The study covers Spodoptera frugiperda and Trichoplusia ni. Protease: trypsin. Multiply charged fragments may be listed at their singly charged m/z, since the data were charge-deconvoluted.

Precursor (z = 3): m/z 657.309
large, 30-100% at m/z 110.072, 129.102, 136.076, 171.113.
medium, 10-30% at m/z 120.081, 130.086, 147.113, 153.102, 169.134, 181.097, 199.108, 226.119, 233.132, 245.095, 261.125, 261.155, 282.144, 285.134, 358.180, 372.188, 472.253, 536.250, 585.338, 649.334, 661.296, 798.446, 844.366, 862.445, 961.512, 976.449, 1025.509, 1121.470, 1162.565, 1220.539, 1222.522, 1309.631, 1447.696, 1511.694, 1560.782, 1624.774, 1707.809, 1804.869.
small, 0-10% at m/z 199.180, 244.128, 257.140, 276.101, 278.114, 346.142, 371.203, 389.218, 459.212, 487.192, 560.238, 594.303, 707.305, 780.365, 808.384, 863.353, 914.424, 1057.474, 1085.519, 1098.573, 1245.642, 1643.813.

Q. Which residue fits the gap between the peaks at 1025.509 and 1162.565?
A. The peaks are 137.056 apart, matching histidine (H) with residue mass 137.059.

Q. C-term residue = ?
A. Lysine, written K.

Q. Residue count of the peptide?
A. Residue count: 16.

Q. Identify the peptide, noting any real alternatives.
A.
1. TPM[Oxidation]ISDFHYNVIM[Oxidation]QNK	confident

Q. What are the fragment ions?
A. 147.113 [y1]; 261.155 [y2]; 389.218 [y3]; 536.250 [y4]; 649.334 [y5]; 862.445 [y7]; 1025.509 [y8]; 1162.565 [y9]; 1309.631 [y10]; 1511.694 [y12]; 1624.774 [y13]; 199.108 [b2]; 346.142 [b3]; 1222.522 [b10]; 129.102 [y1-H2O]; 130.086 [y1-NH3]; 244.128 [y2-NH3]; 371.203 [y3-H2O]; 372.188 [y3-NH3]; 472.253 [y4-CH4SO]; 585.338 [y5-CH4SO]; 798.446 [y7-CH4SO]; 961.512 [y8-CH4SO]; 1098.573 [y9-CH4SO]; 1245.642 [y10-CH4SO]; 1447.696 [y12-CH4SO]; 1560.782 [y13-CH4SO]; 1707.809 [y14-CH4SO]; 1804.869 [y15-CH4SO]; 181.097 [b2-H2O]; 282.144 [b3-CH4SO]; 171.113 [a2]; 233.132 [internal-M[Oxidation]I-CO]; 245.095 [internal-PM[Oxidation]]; 257.140 [internal-FH-CO]; 261.125 [internal-M[Oxidation]I]; 276.101 [internal-M[Oxidation]Q]; 278.114 [internal-YN]; 285.134 [internal-FH]; 358.180 [internal-PM[Oxidation]I]; 487.192 [internal-SDFH]; 560.238 [internal-PM[Oxidation]ISD]; 707.305 [internal-PM[Oxidation]ISDF]; 110.072 [Imm-H]; 120.081 [Imm-F]; 136.076 [Imm-Y]

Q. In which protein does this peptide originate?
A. Ribonucleoside-diphosphate reductase (LOC118281586, A0A9R0DJZ0, Spodoptera frugiperda), residues 119 to 134.

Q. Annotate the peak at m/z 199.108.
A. The signal at m/z 199.108 corresponds to b2, namely the first 2 residues (TP), charge 1+.